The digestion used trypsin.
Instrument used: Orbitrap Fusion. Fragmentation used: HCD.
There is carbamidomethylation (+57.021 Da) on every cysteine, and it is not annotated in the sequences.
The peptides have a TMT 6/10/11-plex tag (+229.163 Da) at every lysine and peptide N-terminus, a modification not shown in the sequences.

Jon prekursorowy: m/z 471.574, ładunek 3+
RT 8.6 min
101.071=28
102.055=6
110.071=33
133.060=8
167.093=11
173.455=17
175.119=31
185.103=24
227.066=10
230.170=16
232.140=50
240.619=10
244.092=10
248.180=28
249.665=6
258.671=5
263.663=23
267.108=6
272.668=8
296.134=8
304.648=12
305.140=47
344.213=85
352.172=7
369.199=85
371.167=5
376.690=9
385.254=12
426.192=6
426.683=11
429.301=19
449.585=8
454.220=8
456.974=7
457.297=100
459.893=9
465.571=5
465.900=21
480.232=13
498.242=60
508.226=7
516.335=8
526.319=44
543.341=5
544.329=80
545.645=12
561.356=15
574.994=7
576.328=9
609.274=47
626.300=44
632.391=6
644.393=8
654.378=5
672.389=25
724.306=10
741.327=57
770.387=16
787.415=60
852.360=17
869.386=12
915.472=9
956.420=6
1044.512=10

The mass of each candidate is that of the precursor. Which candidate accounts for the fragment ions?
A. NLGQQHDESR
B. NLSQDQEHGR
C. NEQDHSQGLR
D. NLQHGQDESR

Option: B; peptide: NLSQDQEHGR.

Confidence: confident
Ion assignments: 457.297 [b2] | 344.213 [b1] | 369.199 [y3] | 544.329 [b3] | 498.242 [y4] | 787.415 [b5] | 741.327 [y6] | 232.140 [y2] | 609.274 [y5-NH3] | 305.140 [y5-NH3^2] | 626.300 [y5] | 526.319 [b3-H2O] | 110.071 [immonium H] | 175.119 [y1] | 101.071 [immonium Q] | 672.389 [b4] | 185.103 [y3^2] | 465.900 [p-NH3^3] | 429.301 [a2] | 852.360 [y7-NH3] | 230.170 [cleaved tag] | 770.387 [b5-NH3] | 480.232 [y4-H2O] | 869.386 [y7] | 304.648 [y5-H2O^2] | 426.683 [y7-NH3^2] | 244.092 [int. QD] | 724.306 [y6-NH3] | 240.619 [y4-H2O^2] | 1044.512 [b7] | 915.472 [b6] | 516.335 [a3] | 644.393 [a4] | 352.172 [y3-NH3] | 426.192 [y7-H2O^2] | 956.420 [y8] | 102.055 [immonium E] | 267.108 [int. EH] | 371.167 [y6^2] | 465.571 [p-H2O^3] | 654.378 [b4-H2O]